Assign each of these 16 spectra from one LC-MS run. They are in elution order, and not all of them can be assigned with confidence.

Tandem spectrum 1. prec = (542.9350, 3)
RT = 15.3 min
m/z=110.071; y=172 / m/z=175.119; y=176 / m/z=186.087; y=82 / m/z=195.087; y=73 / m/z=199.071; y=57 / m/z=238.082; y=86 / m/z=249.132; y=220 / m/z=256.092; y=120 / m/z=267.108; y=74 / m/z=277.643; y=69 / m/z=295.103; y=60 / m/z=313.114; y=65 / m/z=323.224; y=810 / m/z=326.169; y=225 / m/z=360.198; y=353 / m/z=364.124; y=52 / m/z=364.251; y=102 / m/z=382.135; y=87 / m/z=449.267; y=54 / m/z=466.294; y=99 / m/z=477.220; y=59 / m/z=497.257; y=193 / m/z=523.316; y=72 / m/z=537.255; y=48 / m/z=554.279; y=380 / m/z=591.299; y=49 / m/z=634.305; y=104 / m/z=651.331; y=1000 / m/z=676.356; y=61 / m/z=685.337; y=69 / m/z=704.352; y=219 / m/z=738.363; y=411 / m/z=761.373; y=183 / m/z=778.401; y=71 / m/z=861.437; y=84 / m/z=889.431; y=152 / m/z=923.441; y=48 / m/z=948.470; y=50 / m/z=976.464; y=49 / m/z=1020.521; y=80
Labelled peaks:
m/z 175.119: y1
m/z 360.198: y3
m/z 497.257: y4
m/z 249.132: y4++
m/z 554.279: y5
m/z 277.643: y5++
m/z 651.331: y6
m/z 326.169: y6++
m/z 738.363: y7
m/z 923.441: y9
m/z 704.352: b5
m/z 761.373: b6
m/z 889.431: b7
m/z 976.464: b8
m/z 634.305: b11++
m/z 676.356: a5
m/z 861.437: a7
m/z 948.470: a8
m/z 537.255: p-NH3+++
m/z 186.087: int GQ
m/z 195.087: int GH
m/z 477.220: int PGHGQ
m/z 110.071: immonium H
Peptide candidates: {"(+304.21)-Q(-17.03)GSGSGQSPGHGQR": "55%", "(+304.21)-QGSGSGQ(-17.03)SPGHGQR": "15%"}
Same sequence; the site is what is uncertain.

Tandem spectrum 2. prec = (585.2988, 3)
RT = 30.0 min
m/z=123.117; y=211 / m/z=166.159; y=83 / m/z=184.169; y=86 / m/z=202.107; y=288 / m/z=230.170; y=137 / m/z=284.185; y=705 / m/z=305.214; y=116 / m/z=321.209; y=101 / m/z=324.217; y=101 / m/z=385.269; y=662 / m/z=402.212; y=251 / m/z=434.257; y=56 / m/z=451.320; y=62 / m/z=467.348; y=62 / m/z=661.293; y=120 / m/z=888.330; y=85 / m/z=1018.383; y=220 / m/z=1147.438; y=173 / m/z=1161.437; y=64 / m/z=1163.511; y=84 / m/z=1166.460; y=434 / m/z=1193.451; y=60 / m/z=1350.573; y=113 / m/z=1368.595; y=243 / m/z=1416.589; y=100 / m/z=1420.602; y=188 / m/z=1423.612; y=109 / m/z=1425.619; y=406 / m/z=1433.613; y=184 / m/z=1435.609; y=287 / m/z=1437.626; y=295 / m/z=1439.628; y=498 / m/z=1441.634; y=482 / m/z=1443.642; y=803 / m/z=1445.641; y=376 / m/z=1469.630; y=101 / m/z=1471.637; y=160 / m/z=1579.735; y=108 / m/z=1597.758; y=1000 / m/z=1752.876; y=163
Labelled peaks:
m/z 451.320: y1
m/z 434.257: b1
m/z 305.214: cleaved tag
Peptide candidates: {"(+304.21)-EGSGSSGTGEQK(+304.21) plus a sodium ion in place of a proton (+21.982 Da), site not determined": "25%"}

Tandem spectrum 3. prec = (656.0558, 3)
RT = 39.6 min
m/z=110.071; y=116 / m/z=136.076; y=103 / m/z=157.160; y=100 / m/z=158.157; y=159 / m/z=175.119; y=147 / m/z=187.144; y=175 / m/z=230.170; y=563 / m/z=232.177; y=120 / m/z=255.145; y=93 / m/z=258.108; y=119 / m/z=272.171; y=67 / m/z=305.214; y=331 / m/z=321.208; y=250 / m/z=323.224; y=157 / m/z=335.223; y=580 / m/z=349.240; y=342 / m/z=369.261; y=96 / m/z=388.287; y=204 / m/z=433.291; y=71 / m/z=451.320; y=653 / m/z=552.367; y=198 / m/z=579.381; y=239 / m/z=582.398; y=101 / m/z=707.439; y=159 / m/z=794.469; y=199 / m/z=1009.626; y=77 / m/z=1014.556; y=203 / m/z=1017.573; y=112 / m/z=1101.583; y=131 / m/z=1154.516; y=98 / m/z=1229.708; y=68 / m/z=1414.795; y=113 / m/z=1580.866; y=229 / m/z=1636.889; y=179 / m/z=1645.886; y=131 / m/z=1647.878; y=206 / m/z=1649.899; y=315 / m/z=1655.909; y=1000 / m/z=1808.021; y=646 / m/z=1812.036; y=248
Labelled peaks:
m/z 451.320: y1
m/z 552.367: y2
m/z 794.469: y5
m/z 1014.556: y7
m/z 1101.583: y8
m/z 369.261: b1++
m/z 433.291: b2++
m/z 1009.626: b4
m/z 1229.708: b6
m/z 1414.795: b8
m/z 136.076: immonium Y
m/z 305.214: cleaved tag
Peptide candidates: {"(+304.21)-K(+304.21)QSGYGGQTK(+304.21)": "99%"}

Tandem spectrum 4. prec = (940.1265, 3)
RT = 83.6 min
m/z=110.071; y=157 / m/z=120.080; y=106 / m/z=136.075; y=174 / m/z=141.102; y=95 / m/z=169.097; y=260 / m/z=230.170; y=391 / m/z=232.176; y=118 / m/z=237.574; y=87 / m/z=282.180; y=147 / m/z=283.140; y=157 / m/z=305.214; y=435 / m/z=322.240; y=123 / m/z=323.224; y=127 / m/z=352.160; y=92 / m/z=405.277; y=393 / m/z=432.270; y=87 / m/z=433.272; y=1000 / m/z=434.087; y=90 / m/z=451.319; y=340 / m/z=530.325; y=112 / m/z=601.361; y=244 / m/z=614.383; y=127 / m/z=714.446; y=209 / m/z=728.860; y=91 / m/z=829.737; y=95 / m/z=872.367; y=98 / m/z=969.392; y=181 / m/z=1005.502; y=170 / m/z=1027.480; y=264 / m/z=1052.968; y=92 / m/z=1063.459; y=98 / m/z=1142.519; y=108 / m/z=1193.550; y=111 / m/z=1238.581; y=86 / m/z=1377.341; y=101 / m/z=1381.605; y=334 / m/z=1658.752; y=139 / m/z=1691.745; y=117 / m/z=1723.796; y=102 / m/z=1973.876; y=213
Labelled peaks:
m/z 451.319: y1
m/z 614.383: y2
m/z 1005.502: y6
m/z 1691.745: y12
m/z 1973.876: y15
m/z 1052.968: y16++
m/z 1193.550: y19++
m/z 433.272: b1
m/z 530.325: b2
m/z 601.361: b3
m/z 714.446: b4
m/z 405.277: a1
m/z 141.102: int PA-CO
m/z 169.097: int PA
m/z 282.180: int PAI
m/z 283.140: int PGQ
m/z 136.075: immonium Y
m/z 305.214: cleaved tag
Peptide candidates: {"(+304.21)-QPAIMPGQSYGLEDGSC(+57.02)SYK(+304.21) and a sodium ion in place of a proton (+21.982 Da), position not fixed by the fragments": "90%"}

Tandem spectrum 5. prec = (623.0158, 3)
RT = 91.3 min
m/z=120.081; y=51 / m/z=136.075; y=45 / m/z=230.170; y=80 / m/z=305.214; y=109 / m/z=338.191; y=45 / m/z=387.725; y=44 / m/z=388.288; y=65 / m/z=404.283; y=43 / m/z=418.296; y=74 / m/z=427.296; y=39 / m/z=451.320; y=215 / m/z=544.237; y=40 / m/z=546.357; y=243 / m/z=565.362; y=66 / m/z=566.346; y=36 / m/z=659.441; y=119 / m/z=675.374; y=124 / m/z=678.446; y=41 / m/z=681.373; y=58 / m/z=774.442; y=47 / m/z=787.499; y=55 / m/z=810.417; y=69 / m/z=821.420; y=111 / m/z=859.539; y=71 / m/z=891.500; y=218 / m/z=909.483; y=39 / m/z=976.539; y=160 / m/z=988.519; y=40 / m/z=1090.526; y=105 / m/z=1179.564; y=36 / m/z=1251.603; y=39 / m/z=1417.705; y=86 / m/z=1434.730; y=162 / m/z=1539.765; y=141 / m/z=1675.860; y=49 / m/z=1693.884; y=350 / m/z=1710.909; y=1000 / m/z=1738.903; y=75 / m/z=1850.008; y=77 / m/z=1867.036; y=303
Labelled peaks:
m/z 451.320: y1
m/z 565.362: y2
m/z 976.539: y5
m/z 891.500: b5
m/z 1867.036: p
m/z 120.081: immonium F
m/z 305.214: cleaved tag
Peptide candidates: {"(+304.21)-RAPFDLFENK(+304.21) plus a sodium ion in place of a proton (+21.982 Da), site not determined": "40%"}

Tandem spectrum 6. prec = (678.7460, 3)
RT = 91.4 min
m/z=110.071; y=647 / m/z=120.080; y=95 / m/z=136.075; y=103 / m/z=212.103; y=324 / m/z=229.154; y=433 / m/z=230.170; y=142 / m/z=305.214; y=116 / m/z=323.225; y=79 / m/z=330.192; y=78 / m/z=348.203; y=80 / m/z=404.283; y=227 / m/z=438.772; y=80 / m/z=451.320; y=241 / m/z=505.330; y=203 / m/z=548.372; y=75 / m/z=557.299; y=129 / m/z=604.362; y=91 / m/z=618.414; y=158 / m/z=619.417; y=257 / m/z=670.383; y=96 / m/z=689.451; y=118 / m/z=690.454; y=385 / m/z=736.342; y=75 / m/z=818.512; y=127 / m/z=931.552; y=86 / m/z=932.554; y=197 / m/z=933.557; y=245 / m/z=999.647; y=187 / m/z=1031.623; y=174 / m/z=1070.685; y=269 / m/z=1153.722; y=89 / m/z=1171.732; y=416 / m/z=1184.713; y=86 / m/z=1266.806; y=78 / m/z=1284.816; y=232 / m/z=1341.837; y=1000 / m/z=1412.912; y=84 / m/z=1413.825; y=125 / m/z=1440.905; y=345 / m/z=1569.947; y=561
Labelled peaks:
m/z 229.154: y2
m/z 999.647: b3
m/z 1070.685: b4
m/z 1171.732: b5
m/z 1284.816: b6
m/z 1341.837: b7
m/z 1440.905: b8
m/z 1569.947: b9
m/z 348.203: y3-H2O
m/z 1153.722: b5-H2O
m/z 1266.806: b6-H2O
m/z 1412.912: a8
m/z 110.071: immonium H
m/z 136.075: immonium Y
m/z 305.214: cleaved tag
Peptide candidates: {"(+304.21)-K(+304.21)YVATLGVEVHPL": "99%"}

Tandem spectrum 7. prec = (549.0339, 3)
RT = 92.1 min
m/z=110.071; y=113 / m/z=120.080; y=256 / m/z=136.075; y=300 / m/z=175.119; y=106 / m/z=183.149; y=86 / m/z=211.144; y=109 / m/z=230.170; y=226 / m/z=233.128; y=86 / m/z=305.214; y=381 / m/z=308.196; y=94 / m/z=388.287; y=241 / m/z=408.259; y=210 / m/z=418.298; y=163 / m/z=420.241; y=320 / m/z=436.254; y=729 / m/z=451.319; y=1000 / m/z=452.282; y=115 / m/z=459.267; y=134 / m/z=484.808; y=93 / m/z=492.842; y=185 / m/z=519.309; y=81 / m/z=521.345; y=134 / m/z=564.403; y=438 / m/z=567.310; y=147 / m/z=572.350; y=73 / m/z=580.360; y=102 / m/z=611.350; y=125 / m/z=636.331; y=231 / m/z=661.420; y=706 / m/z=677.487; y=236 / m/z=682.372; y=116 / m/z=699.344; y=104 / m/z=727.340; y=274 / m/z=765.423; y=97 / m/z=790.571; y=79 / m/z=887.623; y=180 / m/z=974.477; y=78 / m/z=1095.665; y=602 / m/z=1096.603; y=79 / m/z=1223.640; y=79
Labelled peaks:
m/z 451.319: y1
m/z 564.403: y2
m/z 677.487: y3
m/z 790.571: y4
m/z 887.623: y5
m/z 492.842: y6++
m/z 661.420: b3
m/z 484.808: b6++
m/z 308.196: int LPP
m/z 305.214: cleaved tag
Peptide candidates: {"K(+304.21)DLPPLLLK(+304.21)": "50%", "(+304.21)-KDLPPLLLK(+304.21)": "45%"}
Same sequence; the site is what is uncertain.

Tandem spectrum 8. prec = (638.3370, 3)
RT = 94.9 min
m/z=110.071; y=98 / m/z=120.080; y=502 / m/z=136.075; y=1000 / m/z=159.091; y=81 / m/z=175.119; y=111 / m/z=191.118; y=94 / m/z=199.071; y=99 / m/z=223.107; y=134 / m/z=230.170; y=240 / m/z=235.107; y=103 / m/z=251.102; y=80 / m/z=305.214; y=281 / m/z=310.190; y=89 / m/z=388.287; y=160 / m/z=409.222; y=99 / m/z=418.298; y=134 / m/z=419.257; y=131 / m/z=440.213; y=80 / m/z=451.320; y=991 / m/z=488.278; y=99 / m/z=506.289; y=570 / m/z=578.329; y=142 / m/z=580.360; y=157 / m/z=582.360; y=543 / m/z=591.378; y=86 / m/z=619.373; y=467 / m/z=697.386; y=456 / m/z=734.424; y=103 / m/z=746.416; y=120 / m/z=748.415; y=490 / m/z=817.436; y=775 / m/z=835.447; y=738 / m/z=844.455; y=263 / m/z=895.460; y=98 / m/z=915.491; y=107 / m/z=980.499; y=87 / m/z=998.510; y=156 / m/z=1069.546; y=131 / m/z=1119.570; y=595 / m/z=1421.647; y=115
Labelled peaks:
m/z 451.320: y1
m/z 582.360: y2
m/z 697.386: y3
m/z 844.455: y4
m/z 915.491: y5
m/z 419.257: b1
m/z 506.289: b2
m/z 619.373: b3
m/z 748.415: b4
m/z 835.447: b5
m/z 998.510: b6
m/z 1069.546: b7
m/z 488.278: b2-H2O
m/z 817.436: b5-H2O
m/z 980.499: b6-H2O
m/z 591.378: a3
m/z 223.107: int SY-CO
m/z 235.107: int YA
m/z 251.102: int SY
m/z 120.080: immonium F
m/z 136.075: immonium Y
m/z 305.214: cleaved tag
Peptide candidates: {"(+304.21)-NSLESYAFN(+0.98)MK(+304.21)": "99%"}

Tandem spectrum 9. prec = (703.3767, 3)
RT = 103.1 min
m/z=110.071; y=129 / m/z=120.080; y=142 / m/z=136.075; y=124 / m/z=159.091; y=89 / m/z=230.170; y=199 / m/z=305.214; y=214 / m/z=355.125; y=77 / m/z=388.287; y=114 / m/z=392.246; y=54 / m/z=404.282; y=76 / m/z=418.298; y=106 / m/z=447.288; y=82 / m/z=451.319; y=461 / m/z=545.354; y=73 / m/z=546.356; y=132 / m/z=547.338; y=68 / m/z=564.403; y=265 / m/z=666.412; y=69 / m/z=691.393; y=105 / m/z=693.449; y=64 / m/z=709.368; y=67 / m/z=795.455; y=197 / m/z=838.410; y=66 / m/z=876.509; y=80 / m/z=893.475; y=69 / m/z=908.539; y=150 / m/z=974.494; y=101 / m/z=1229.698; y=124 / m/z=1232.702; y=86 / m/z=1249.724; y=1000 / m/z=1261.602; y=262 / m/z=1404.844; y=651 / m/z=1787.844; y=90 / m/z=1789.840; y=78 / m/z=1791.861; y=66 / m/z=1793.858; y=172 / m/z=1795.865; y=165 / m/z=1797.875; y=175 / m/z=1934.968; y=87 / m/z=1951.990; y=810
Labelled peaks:
m/z 451.319: y1
m/z 709.368: y10++
m/z 392.246: b1
m/z 691.393: b4
m/z 876.509: y6-NH3
m/z 305.214: cleaved tag
Peptide candidates: {"(+304.21)-SAIDLEEMASGLNK(+304.21) + a sodium ion in place of a proton (+21.982 Da) (site open)": "35%"}

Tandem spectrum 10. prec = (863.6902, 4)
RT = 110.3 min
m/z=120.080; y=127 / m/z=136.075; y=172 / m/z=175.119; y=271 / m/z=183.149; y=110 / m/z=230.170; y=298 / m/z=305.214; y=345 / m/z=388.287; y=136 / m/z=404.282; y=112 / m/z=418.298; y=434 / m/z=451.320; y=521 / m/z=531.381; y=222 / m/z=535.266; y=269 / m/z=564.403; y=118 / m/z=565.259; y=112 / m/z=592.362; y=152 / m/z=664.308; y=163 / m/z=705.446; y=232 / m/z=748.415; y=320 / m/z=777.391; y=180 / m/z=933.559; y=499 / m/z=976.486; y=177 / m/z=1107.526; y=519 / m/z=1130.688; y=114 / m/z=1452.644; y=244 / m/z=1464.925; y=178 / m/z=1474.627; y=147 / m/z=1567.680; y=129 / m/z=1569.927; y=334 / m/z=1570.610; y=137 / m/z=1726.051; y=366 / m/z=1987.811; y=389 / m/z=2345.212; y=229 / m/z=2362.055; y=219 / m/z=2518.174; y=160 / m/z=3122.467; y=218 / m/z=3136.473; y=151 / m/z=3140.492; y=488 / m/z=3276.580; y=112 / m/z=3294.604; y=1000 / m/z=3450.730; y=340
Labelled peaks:
m/z 175.119: y1
m/z 535.266: y4
m/z 664.308: y5
m/z 777.391: y6
m/z 976.486: y8
m/z 1107.526: y9
m/z 1452.644: y12
m/z 1987.811: y16
m/z 592.362: b3
m/z 705.446: b4
m/z 933.559: b6
m/z 1464.925: b8
m/z 2345.212: b15
m/z 305.214: cleaved tag
Peptide candidates: {"(+304.21)-SSILLDVK(+304.21)PWDDETDMAQLETC(+57.02)VR plus a sodium ion in place of a proton (+21.982 Da), site not determined": "40%"}

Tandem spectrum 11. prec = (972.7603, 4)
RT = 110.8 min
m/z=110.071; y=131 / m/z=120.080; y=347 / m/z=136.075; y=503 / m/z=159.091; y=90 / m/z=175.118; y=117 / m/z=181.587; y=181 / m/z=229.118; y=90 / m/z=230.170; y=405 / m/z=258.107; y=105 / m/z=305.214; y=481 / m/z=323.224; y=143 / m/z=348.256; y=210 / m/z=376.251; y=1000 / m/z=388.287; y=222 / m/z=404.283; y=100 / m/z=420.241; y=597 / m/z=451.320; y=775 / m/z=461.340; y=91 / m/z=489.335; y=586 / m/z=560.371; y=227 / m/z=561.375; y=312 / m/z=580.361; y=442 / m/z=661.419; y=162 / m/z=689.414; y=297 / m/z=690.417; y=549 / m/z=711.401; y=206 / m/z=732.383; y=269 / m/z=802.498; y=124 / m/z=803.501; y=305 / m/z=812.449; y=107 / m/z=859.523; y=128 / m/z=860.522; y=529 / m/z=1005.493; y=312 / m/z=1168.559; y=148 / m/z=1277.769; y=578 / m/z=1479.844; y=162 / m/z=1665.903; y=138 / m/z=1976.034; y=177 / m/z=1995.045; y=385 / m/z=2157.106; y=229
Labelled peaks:
m/z 451.320: y1
m/z 580.361: y2
m/z 711.401: y3
m/z 812.449: y4
m/z 420.241: b1
m/z 732.383: b4
m/z 1277.769: b6
m/z 1479.844: b7
m/z 1665.903: b9
m/z 2157.106: b14
m/z 1976.034: b13-H2O
m/z 258.107: int GEA
m/z 120.080: immonium F
m/z 136.075: immonium Y
m/z 159.091: immonium W
m/z 305.214: cleaved tag
Peptide candidates: {"(+304.21)-DPTNIK(+304.21)W(+15.99)GEAGAEYVVESTGVFTTMEK(+304.21)": "40%"}

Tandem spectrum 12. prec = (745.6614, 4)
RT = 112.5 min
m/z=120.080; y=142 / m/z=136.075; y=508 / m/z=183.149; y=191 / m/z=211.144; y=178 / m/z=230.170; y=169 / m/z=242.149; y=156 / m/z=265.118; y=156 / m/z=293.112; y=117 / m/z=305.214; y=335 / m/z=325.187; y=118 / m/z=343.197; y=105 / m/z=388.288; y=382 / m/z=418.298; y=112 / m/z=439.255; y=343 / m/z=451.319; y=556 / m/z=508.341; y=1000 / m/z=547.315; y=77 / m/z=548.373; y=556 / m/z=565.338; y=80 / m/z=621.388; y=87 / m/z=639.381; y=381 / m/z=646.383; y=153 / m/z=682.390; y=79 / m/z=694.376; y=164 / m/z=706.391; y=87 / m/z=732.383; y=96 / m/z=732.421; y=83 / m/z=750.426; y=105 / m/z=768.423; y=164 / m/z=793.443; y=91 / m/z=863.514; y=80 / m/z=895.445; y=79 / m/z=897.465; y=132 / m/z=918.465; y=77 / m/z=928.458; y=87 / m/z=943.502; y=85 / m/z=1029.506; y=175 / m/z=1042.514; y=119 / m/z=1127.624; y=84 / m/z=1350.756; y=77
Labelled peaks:
m/z 451.319: y1
m/z 508.341: y2
m/z 639.381: y3
m/z 768.423: y4
m/z 897.465: y5
m/z 242.149: b2
m/z 343.197: b3
m/z 1042.514: y6-H2O
m/z 325.187: b3-H2O
m/z 1350.756: b9-H2O
m/z 183.149: int PI-CO
m/z 211.144: int PI
m/z 265.118: int TY
m/z 293.112: int YE
m/z 439.255: int PIID
m/z 621.388: int STK(+304.21)
m/z 750.426: int ESTK(+304.21)
m/z 136.075: immonium Y
m/z 305.214: cleaved tag
Peptide candidates: {"IQTYLESTK(+304.21)PIIDLYEEMGK(+304.21)": "90%"}

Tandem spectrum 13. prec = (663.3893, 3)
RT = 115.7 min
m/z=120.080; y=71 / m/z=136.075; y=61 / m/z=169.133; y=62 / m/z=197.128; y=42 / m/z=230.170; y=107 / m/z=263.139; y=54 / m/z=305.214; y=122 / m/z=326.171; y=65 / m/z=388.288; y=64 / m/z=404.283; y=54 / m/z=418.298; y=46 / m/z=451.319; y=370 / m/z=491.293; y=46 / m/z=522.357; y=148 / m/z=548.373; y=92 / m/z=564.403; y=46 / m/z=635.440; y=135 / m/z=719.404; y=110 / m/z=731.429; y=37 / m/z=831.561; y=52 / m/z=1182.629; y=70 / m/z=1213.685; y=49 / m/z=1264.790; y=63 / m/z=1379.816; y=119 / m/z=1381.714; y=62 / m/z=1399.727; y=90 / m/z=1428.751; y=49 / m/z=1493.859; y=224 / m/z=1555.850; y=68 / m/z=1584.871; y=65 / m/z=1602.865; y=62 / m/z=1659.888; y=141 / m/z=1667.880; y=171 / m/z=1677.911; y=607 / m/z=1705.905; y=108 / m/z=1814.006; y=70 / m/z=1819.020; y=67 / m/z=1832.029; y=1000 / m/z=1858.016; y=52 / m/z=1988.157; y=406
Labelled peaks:
m/z 451.319: y1
m/z 564.403: y2
m/z 635.440: y3
m/z 404.283: b1
m/z 120.080: immonium F
m/z 305.214: cleaved tag
Peptide candidates: {"(+304.21)-VTQASSNNFVAIK(+304.21) at M+1": "30%", "(+304.21)-VSEQGLIEILEK(+304.21) with a sodium ion in place of a proton (+21.982 Da) (unlocalised)": "20%"}
Different peptides fit this precursor.

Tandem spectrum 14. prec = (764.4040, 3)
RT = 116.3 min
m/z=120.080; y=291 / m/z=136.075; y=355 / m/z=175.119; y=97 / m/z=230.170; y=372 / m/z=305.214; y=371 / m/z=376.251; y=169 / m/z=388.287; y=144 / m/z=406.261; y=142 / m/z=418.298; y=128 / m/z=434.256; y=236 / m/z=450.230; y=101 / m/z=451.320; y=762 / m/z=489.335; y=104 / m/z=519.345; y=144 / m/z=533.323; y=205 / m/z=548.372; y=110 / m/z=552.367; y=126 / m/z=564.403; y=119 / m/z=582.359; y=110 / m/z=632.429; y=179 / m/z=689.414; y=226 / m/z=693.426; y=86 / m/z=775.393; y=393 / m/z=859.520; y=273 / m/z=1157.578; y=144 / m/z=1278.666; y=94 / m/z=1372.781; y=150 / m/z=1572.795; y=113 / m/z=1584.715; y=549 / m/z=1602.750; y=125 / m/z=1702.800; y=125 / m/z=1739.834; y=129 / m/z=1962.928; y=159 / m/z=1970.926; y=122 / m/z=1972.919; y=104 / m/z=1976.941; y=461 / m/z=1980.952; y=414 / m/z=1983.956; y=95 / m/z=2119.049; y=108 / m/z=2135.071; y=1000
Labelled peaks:
m/z 451.320: y1
m/z 552.367: y2
m/z 1278.666: y8
m/z 1572.795: y10
m/z 434.256: b1
m/z 533.323: b2
m/z 1739.834: b11
m/z 406.261: a1
m/z 120.080: immonium F
m/z 136.075: immonium Y
m/z 305.214: cleaved tag
Peptide candidates: {"(+304.21)-EVWFFGLQYQDTK(+304.21) with a sodium ion in place of a proton (+21.982 Da) (unlocalised)": "90%"}

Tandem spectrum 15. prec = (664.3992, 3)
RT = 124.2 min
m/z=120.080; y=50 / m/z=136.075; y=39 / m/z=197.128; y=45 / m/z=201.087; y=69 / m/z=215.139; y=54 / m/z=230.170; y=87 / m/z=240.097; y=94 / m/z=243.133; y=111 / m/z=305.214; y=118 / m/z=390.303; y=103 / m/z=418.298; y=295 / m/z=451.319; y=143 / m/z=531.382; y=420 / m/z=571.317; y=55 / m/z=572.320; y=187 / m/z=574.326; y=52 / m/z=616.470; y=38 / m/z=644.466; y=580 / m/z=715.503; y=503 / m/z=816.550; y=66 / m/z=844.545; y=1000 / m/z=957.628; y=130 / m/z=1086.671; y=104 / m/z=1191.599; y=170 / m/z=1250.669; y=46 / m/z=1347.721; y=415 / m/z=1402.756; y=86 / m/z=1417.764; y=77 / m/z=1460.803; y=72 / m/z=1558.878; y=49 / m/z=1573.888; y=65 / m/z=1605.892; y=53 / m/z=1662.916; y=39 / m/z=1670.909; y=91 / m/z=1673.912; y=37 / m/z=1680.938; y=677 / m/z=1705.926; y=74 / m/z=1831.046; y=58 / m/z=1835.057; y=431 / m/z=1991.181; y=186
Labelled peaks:
m/z 451.319: y1
m/z 1250.669: y8
m/z 1347.721: y9
m/z 1460.803: y10
m/z 1573.888: y11
m/z 418.298: b1
m/z 531.382: b2
m/z 644.466: b3
m/z 390.303: a1
m/z 616.470: a3
m/z 1991.181: p
m/z 120.080: immonium F
m/z 136.075: immonium Y
m/z 305.214: cleaved tag
Peptide candidates: {"(+304.21)-IIIPPFLAYGEK(+304.21) with a sodium ion in place of a proton (+21.982 Da); the site is not settled": "40%"}

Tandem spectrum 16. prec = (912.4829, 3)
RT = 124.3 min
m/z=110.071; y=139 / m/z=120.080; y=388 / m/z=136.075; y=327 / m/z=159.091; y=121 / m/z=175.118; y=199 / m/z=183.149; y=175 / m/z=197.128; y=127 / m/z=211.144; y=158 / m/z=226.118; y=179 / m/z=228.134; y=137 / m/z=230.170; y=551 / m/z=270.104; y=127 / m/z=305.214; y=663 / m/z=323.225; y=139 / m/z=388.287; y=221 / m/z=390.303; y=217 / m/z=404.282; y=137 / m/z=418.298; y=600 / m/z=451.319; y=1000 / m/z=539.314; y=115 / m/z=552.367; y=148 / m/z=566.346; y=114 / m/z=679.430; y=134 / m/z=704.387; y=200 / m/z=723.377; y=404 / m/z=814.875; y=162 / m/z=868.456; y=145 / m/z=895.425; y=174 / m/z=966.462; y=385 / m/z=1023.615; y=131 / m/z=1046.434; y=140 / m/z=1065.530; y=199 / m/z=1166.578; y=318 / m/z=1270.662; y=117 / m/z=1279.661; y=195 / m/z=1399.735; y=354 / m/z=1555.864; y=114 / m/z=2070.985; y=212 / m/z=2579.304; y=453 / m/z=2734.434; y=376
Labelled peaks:
m/z 451.319: y1
m/z 552.367: y2
m/z 418.298: b1
m/z 2070.985: b16
m/z 390.303: a1
m/z 539.314: int PNILT
m/z 120.080: immonium F
m/z 159.091: immonium W
m/z 305.214: cleaved tag
Peptide candidates: {"(+304.21)-IWC(+57.02)FGPDGTGPNILTDITK(+304.21), carrying a sodium ion in place of a proton (+21.982 Da) at an undetermined site": "40%"}

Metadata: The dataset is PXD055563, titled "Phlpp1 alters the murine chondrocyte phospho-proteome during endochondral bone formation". Species of origin: Mus musculus. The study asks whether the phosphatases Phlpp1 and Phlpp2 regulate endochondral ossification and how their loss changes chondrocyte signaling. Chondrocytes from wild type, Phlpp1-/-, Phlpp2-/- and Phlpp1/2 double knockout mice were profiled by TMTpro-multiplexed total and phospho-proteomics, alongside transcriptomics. Recorded for this sample: material: chondrocytes; extract: total protein (unenriched); fraction: 04. Cleaved with trypsin. Measured on Orbitrap Fusion Lumos.